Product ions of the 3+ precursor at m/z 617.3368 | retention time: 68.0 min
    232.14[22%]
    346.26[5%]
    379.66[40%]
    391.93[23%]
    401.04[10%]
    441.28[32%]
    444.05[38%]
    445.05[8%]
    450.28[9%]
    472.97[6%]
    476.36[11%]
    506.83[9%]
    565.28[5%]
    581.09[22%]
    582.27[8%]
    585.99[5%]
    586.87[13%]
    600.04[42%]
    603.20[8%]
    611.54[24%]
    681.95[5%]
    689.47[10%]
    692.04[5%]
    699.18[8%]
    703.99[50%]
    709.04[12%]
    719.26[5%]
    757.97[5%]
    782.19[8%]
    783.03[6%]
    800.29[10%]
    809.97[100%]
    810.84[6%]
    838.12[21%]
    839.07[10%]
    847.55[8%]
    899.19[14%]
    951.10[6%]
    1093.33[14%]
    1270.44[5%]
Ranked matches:
1. [TMT6plex]-AGDIITVLEQHPDGR: firm
Formula: C77[13C]4H133N22[15N]O26 | Intensity explained: 68% | Backbone bonds with an ion: 10 of 14 | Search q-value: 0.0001 | From protein: Caskin-1 (Caskin1, Q6P9K8) | Precursor neutral mass: 1848.989 Da | Residues whose order the peaks leave open: A1-D3, P12-D13, G14-R15
Annotated peaks:
232.14,y2
444.05,y4
581.09,y5
709.04,y6
838.12,y7
951.10,y8
476.36,y8++
689.47,y12++
472.97,b3
585.99,b4
699.18,b5
800.29,b6
899.19,b7
450.28,b7++
506.83,b8++
703.99,b11++
809.97,b13++
692.04,y6-NH3
782.19,b6-H2O
441.28,b7-H2O++
611.54,parent-H2O+++
582.27,y5 13C
839.07,y7 13C

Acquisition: This sample is of Mus musculus origin. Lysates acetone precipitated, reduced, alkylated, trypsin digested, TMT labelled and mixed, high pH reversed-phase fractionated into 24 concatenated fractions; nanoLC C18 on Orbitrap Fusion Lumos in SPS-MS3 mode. The enzyme used for digestion was trypsin. Fragmentation method: CID. Fragment m/z values are accurate only to about 0.5.